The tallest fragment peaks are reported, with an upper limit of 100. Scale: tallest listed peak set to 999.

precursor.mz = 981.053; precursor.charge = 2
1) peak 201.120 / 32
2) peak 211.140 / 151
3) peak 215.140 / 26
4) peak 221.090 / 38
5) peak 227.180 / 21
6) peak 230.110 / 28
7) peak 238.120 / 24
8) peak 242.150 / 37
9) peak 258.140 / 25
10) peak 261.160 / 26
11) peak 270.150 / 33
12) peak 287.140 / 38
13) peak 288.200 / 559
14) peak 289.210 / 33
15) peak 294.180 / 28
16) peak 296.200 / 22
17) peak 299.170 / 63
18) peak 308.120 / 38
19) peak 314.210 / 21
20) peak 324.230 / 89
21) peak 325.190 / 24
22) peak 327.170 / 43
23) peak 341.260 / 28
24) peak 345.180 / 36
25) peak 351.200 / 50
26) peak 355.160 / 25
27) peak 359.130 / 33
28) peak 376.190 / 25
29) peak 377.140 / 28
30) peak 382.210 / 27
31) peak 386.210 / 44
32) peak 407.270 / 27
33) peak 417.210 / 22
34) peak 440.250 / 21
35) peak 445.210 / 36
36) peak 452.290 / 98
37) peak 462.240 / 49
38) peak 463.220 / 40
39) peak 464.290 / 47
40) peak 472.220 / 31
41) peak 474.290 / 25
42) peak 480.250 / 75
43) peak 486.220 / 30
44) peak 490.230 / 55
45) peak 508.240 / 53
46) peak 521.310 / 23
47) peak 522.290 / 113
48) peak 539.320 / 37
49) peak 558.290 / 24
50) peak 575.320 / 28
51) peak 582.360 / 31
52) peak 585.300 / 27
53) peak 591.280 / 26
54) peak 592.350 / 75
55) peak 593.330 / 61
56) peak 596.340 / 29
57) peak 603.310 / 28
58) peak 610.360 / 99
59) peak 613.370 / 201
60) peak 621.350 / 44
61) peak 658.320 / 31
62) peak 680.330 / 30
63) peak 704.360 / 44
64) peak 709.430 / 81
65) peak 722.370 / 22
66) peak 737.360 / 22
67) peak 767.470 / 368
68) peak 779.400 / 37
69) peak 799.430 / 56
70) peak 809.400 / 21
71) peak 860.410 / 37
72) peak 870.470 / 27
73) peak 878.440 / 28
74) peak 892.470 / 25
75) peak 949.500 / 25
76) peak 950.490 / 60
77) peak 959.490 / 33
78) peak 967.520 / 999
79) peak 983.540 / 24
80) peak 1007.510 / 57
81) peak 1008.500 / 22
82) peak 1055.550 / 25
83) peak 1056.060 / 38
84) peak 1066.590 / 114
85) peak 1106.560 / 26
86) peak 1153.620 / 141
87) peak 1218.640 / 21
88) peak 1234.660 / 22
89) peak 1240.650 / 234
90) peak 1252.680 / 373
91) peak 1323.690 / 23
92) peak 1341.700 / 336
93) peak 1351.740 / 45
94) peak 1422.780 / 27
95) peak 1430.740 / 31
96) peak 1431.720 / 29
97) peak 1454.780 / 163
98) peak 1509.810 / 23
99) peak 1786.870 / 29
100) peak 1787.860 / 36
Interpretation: PLLQSAVPATSEPPVLDVK 99%
PTMs: none
Elemental formula: C89H149N21O28
Monoisotopic mass: 1960.0881 Da
Cleavages seen: 9 of 18
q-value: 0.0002
Protein: Cytochrome b-c1 complex subunit Rieske, mitochondrial (Uqcrfs1, P20788)
Order not shown by the fragments: P1-L2, P8-T10, S11-E12, P13-V15, L16-K19
Labelled peaks: 474.290 y4; 767.470 y7; 983.540 y9; 1252.680 y12; 1351.740 y13; 1422.780 y14; 1509.810 y15; 211.140 b2; 324.230 b3; 452.290 b4; 539.320 b5; 610.360 b6; 709.430 b7; 1066.590 y10-H2O; 1234.660 y12-H2O; 521.310 b5-H2O; 522.290 b5-NH3; 592.350 b6-H2O; 593.330 b6-NH3; 582.360 a6; 294.180 int PPV; 486.220 int PATSE

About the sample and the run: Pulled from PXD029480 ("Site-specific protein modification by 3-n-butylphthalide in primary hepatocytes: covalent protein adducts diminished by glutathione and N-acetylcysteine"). Material from Rattus norvegicus was analysed. Proteolytic enzyme: trypsin. Instrument for these spectra: Q Exactive HF-X.